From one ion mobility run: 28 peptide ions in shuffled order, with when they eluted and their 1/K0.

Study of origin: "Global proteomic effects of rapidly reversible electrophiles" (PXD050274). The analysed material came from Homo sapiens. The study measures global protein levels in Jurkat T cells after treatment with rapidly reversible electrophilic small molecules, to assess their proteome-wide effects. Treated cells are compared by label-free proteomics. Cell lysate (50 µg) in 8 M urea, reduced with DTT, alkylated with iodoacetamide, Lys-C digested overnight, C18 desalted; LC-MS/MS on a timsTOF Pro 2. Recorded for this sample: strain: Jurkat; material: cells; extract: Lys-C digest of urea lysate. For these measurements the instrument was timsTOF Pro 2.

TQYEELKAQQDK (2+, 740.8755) RT 18.1 min; 1/K0 = 1.033
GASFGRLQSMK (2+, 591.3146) RT 23.6 min; 1/K0 = 0.939
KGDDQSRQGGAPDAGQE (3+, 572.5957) RT 12.7 min; 1/K0 = 0.737
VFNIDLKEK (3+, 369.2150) RT 28.5 min; 1/K0 = 0.719
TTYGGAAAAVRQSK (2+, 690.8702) RT 18.1 min; 1/K0 = 1.033
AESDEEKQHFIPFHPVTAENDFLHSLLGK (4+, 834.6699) RT 41.5 min; 1/K0 = 1.078
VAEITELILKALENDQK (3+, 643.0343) RT 49.3 min; 1/K0 = 0.961
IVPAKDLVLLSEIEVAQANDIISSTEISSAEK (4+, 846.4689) RT 52.2 min; 1/K0 = 1.075
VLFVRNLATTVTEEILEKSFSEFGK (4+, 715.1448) RT 53.3 min; 1/K0 = 0.931
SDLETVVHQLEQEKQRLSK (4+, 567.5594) RT 37.0 min; 1/K0 = 0.778
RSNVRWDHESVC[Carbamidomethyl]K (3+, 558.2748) RT 16.6 min; 1/K0 = 0.810
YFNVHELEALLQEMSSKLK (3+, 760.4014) RT 51.3 min; 1/K0 = 1.014
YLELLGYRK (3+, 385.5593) RT 31.3 min; 1/K0 = 0.724
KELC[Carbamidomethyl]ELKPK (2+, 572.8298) RT 16.5 min; 1/K0 = 0.903
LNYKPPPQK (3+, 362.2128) RT 17.3 min; 1/K0 = 0.730
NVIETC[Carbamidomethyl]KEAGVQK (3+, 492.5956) RT 18.5 min; 1/K0 = 0.803
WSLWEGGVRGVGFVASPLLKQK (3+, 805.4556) RT 42.3 min; 1/K0 = 1.093
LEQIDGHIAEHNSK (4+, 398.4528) RT 19.3 min; 1/K0 = 0.705
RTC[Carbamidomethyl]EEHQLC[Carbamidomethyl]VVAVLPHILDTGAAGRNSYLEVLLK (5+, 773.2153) RT 44.9 min; 1/K0 = 1.026
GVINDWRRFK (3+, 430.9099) RT 26.7 min; 1/K0 = 0.716
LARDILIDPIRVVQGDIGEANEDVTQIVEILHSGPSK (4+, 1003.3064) RT 54.9 min; 1/K0 = 1.090
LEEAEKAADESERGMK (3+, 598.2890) RT 18.5 min; 1/K0 = 0.885
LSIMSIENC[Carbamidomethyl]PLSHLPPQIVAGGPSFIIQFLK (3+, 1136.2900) RT 56.4 min; 1/K0 = 1.105
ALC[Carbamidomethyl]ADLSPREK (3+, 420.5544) RT 21.9 min; 1/K0 = 0.749
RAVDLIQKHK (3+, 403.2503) RT 15.4 min; 1/K0 = 0.714
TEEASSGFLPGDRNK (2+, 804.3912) RT 23.2 min; 1/K0 = 1.042
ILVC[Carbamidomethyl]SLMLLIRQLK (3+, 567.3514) RT 51.4 min; 1/K0 = 0.859
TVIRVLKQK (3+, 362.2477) RT 18.1 min; 1/K0 = 0.710